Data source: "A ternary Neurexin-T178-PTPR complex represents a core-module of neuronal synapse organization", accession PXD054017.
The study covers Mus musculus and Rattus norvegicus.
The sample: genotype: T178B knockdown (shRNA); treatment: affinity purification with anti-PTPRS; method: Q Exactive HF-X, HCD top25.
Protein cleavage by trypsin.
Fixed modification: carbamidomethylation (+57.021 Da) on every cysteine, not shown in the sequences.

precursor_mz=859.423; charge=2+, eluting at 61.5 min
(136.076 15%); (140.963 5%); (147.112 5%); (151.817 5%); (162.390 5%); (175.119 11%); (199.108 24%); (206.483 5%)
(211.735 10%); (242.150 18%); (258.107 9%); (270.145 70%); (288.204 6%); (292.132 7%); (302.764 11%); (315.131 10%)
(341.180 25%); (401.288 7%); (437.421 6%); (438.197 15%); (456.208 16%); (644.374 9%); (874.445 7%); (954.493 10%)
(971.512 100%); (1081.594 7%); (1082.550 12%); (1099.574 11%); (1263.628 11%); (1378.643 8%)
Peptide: [+27.9949]-IGAADYQPTEQDILR (90%)
Formula: C74H116N20O27
Explained intensity: 80%
Bonds covered: 10 of 14
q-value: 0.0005
Source protein: Guanine nucleotide-binding protein G(o) subunit alpha (Gnao1, P59215)
Protein positions: 163-177
Organism: Rattus norvegicus
Precursor neutral mass: 1716.831 Da
Residues the ladder does not order: I1-G2, P8-E10, Q11-D12
Assigned peaks:
(136.076 15%) imm(Y); (140.963 5%) unassigned; (147.112 5%) unassigned; (151.817 5%) unassigned; (162.390 5%) unassigned; (175.119 11%) y(1); (199.108 24%) b(2); (206.483 5%) unassigned
(211.735 10%) unassigned; (242.150 18%) a(3); (258.107 9%) int. EQ; (270.145 70%) b(3); (288.204 6%) y(2); (292.132 7%) unassigned; (302.764 11%) unassigned; (315.131 10%) int. GAAD
(341.180 25%) b(4); (401.288 7%) y(3); (437.421 6%) unassigned; (438.197 15%) b(5)-H2O; (456.208 16%) b(5); (644.374 9%) y(5); (874.445 7%) unassigned; (954.493 10%) y(8)-NH3
(971.512 100%) y(8); (1081.594 7%) unassigned; (1082.550 12%) y(9)-NH3; (1099.574 11%) y(9); (1263.628 11%) unassigned; (1378.643 8%) unassigned